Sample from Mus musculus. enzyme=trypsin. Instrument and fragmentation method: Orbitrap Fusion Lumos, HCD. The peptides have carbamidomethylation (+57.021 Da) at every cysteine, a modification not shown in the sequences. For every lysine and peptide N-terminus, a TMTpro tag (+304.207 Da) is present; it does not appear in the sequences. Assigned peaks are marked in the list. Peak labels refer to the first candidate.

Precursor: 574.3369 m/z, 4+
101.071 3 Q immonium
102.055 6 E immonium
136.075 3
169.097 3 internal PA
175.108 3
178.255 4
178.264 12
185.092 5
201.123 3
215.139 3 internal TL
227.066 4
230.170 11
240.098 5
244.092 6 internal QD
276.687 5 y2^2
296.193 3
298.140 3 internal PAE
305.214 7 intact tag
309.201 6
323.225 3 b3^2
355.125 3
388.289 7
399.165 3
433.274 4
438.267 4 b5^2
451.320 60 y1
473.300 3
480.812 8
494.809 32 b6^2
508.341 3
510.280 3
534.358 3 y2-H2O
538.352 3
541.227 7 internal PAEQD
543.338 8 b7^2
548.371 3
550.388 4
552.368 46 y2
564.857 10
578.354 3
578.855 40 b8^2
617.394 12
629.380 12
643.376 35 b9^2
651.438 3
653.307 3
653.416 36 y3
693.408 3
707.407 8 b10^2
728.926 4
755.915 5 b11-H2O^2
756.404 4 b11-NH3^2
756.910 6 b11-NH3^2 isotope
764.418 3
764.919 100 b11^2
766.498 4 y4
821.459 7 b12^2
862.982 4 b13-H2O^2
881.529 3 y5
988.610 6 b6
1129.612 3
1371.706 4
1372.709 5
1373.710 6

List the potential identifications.
ALRETLPAEQDLTTK (0.99)

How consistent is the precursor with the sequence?
The deviation from the calculated m/z of 574.3357 is +2.0 ppm.